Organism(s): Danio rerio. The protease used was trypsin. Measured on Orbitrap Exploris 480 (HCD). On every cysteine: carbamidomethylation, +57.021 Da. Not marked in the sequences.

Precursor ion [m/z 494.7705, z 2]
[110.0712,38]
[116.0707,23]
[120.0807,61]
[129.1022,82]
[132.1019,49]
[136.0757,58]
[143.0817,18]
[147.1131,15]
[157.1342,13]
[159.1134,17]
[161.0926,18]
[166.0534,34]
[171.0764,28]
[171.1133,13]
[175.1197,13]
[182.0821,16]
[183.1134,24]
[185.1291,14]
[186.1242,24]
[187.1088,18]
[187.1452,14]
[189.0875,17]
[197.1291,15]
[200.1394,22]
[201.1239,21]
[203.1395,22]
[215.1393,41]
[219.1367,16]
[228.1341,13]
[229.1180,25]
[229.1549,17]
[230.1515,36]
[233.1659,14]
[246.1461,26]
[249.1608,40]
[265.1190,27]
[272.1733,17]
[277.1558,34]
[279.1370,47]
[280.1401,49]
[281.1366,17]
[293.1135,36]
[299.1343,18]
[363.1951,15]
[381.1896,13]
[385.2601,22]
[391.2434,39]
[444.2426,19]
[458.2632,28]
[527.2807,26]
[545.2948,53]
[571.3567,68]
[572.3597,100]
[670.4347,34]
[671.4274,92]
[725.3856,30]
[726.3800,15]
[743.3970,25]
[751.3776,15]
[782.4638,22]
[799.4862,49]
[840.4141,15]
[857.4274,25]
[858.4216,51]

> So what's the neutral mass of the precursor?
987.526 Da, where the mass equals 2 times (m/z − 1.00728).

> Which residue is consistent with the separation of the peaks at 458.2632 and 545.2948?
Taking the difference yields 87.0316, in agreement with serine (S), residue mass 87.0320.

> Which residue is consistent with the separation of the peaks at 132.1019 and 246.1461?
gap=114.0442; residue=asparagine (N); residue mass=114.0429

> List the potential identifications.
TKLDSPTNL
Probability: 99%
Alternatives: none

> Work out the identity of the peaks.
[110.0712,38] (none)
[116.0707,23] (none)
[120.0807,61] (none)
[129.1022,82] (none)
[132.1019,49] (y1)
[136.0757,58] (none)
[143.0817,18] (none)
[147.1131,15] (none)
[157.1342,13] (none)
[159.1134,17] (none)
[161.0926,18] (none)
[166.0534,34] (none)
[171.0764,28] (none)
[171.1133,13] (none)
[175.1197,13] (none)
[182.0821,16] (none)
[183.1134,24] (none)
[185.1291,14] (none)
[186.1242,24] (none)
[187.1088,18] (none)
[187.1452,14] (none)
[189.0875,17] (none)
[197.1291,15] (none)
[200.1394,22] (none)
[201.1239,21] (none)
[203.1395,22] (none)
[215.1393,41] (none)
[219.1367,16] (none)
[228.1341,13] (y2-18)
[229.1180,25] (y2-17)
[229.1549,17] (none)
[230.1515,36] (b2)
[233.1659,14] (none)
[246.1461,26] (y2)
[249.1608,40] (none)
[265.1190,27] (none)
[272.1733,17] (none)
[277.1558,34] (none)
[279.1370,47] (none)
[280.1401,49] (none)
[281.1366,17] (none)
[293.1135,36] (none)
[299.1343,18] (none)
[363.1951,15] (b7-18^2)
[381.1896,13] (none)
[385.2601,22] (none)
[391.2434,39] (none)
[444.2426,19] (y4)
[458.2632,28] (b4)
[527.2807,26] (b5-18)
[545.2948,53] (b5)
[571.3567,68] (none)
[572.3597,100] (none)
[670.4347,34] (none)
[671.4274,92] (none)
[725.3856,30] (b7-18)
[726.3800,15] (none)
[743.3970,25] (b7)
[751.3776,15] (none)
[782.4638,22] (none)
[799.4862,49] (none)
[840.4141,15] (b8-17)
[857.4274,25] (none)
[858.4216,51] (none)

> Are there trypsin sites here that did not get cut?
Yes; the enzyme missed 1, after K2.